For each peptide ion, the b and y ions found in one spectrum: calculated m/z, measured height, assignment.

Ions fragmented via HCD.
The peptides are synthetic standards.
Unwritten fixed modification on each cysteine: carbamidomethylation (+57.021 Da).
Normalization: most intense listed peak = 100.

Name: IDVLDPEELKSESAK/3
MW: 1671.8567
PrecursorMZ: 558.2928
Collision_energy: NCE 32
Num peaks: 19
147.113 4 y1
218.150 1 y2
229.118 27 b2
305.182 4 y3
328.187 13 b3
510.764 2 y9²⁺
521.257 7 y5
559.290 100 y10²⁺
616.804 28 y11²⁺
649.352 6 y6
673.346 19 y12²⁺
722.880 14 y13²⁺
762.436 5 y7
780.394 15 y14²⁺
891.478 6 y8
1020.521 3 y9
1117.573 21 y10
1232.600 7 y11
1345.685 1 y12

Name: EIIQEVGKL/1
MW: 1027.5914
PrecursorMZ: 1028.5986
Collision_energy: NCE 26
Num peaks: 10
356.218 10 b3
416.287 25 y4
484.277 23 b4
545.329 27 y5
613.319 100 b5
673.388 31 y6
712.388 71 b6
769.409 17 b7
786.472 24 y7
897.504 38 b8

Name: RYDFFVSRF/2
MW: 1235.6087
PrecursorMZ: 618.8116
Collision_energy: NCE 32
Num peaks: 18
166.086 14 y1
320.172 9 b2
322.187 4 y2
365.171 2 b5²⁺
409.219 6 y3
414.706 1 b6²⁺
435.199 100 b3
458.222 1 b7²⁺
508.288 9 y4
536.272 54 b8²⁺
582.267 29 b4
655.356 41 y5
729.336 54 b5
802.425 89 y6
828.404 39 b6
915.436 22 b7
917.452 28 y7
1080.515 30 y8

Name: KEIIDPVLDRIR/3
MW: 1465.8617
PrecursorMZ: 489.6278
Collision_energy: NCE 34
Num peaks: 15
175.119 23 y1
222.656 4 y3²⁺
258.145 3 b2
288.203 12 y2
371.229 3 b3
434.772 100 y7²⁺
444.304 4 y3
492.285 6 y8²⁺
548.827 9 y9²⁺
559.331 1 y4
599.340 4 b5
605.369 23 y10²⁺
669.891 19 y11²⁺
672.415 1 y5
868.536 2 y7

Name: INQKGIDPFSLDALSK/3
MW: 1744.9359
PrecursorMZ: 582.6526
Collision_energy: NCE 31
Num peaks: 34
147.113 7 y1
228.134 15 b2
234.145 21 y2
323.692 1 y6²⁺
347.229 9 y3
356.193 7 b3
367.208 3 y7²⁺
385.214 15 b7²⁺
418.266 18 y4
433.740 16 b8²⁺
440.742 1 y8²⁺
484.288 3 b4
489.269 46 y9²⁺
507.274 4 b9²⁺
533.293 32 y5
541.309 7 b5
546.782 5 y10²⁺
550.790 3 b10²⁺
607.332 2 b11²⁺
646.377 28 y6
654.393 13 b6
695.882 8 y13²⁺
733.409 100 y7
759.912 5 y14²⁺
769.420 39 b7
800.422 1 b15²⁺
816.933 21 y15²⁺
866.473 6 b8
880.477 21 y8
977.530 23 y9
1013.541 2 b9
1092.557 4 y10
1205.641 1 y11
1262.663 4 y12